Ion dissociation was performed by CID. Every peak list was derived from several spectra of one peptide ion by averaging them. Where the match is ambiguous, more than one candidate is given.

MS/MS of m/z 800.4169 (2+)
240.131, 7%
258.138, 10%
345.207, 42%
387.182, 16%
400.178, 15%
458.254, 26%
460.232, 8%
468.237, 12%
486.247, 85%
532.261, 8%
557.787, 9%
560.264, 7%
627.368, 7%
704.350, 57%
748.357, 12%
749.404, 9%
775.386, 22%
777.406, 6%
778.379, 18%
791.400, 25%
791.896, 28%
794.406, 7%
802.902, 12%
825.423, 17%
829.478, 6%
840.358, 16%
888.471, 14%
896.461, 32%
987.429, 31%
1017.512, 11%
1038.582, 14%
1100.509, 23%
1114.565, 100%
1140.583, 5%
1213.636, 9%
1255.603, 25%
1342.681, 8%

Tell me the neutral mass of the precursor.
(m/z − 1.00728) × 2 = 1598.819 Da.

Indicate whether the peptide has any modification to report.
Nope.

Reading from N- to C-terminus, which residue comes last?
Lysine [K].

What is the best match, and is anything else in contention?
KEEVPELAPFDPTK
P(correct): 0.99

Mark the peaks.
1114.57 → y10
486.25 → b4
704.35 → y6
345.21 → y3
896.46 → b8
791.90 → precursor-NH3 2+
458.25 → a4
1255.60 → b11
791.40 → precursor-H2O 2+
775.39 → y7
825.42 → b7
387.18 → b3
888.47 → y8
468.24 → b4-H2O
1017.51 → y9
258.14 → b2
1213.64 → y11
557.79 → y10 2+
460.23 → y4
1342.68 → y12
240.13 → b2-H2O
1140.58 → b10